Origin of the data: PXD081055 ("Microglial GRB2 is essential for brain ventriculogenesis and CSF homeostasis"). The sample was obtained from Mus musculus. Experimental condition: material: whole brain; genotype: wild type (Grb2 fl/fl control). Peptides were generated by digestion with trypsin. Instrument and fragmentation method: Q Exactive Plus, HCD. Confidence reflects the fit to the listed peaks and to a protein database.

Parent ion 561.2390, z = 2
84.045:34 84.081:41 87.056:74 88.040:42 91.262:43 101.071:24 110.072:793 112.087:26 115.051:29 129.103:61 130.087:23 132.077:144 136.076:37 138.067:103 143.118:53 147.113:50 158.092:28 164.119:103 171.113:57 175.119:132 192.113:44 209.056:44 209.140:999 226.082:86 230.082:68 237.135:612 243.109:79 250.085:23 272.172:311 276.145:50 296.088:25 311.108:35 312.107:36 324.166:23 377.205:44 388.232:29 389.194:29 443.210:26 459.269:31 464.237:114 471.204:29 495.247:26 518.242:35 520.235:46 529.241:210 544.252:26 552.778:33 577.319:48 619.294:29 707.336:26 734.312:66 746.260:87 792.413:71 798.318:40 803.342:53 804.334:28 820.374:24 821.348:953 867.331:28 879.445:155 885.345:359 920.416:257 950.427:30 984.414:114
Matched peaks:
84.05: Imm-E-H2O
110.07: Imm-H
112.09: Imm-R-NH3
158.09: y1-NH3
175.12: y1
209.14: a2
237.14: b2
324.17: b3
389.19: y3-CH4SO
518.24: y4-CH4SO
529.24: precursor-CH4SO++
734.31: y6-CH4SO
798.32: y6
821.35: y7-CH4SO
867.33: y7-H2O
885.35: y7
920.42: y8-CH4SO
984.41: y8
Call: HVSSEEM(+15.99)MR - low, 60%; HVSSEEMM(+15.99)R - low, 40%
Too few site-determining ions to place the modification firmly.